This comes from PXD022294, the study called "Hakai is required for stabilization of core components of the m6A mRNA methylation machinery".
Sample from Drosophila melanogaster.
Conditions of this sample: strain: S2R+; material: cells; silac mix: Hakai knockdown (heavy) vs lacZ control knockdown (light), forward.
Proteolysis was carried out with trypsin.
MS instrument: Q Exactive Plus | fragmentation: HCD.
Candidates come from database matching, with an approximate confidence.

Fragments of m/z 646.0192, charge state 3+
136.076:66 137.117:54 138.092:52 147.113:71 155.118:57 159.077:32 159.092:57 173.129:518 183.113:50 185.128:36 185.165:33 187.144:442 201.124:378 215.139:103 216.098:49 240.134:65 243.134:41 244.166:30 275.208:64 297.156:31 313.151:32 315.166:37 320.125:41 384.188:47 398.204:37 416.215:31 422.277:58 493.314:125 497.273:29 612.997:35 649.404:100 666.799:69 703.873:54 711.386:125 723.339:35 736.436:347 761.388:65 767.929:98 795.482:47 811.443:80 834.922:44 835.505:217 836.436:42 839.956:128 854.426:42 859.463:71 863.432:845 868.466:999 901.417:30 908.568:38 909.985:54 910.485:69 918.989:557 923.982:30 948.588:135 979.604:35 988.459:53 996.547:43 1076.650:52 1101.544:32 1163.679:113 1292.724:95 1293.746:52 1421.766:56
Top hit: VTGGSLEESQLVSGVAFKK (prob. 0.99)
Elemental formula: C85H142N22O29; Explained intensity: 68%; Bond coverage: 17 of 18; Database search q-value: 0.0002; Protein: T-complex protein 1 subunit eta (CCT7, Q9VHL2); Protein positions: 199-217; Organism: Drosophila melanogaster; Order taken from the database: G14-V15
Assignments:
868.47 → y(17)++
918.99 → y(18)++
173.13 → a(2)
201.12 → b(2)
736.44 → y(7)
835.51 → y(8)
948.59 → y(9)
839.96 → y(16)++
493.31 → y(4)
711.39 → y(13)++
1163.68 → y(11)
215.14 → internal-LE-CO
649.40 → y(6)
767.93 → y(14)++
1292.72 → y(12)
811.44 → y(15)++
859.46 → y(17)-H2O++
147.11 → y(1)
910.49 → y(18)-NH3++
240.13 → b(3)-H2O
275.21 → y(2)
422.28 → y(3)
1421.77 → y(13)
909.99 → y(18)-H2O++
988.46 → b(10)
1076.65 → y(10)
183.11 → b(2)-H2O
216.10 → internal-SQ
384.19 → b(5)-H2O
243.13 → internal-LE
315.17 → b(4)
613.00 → y(18)+++
159.08 → internal-TG
1101.54 → b(11)
297.16 → b(4)-H2O
497.27 → b(6)-H2O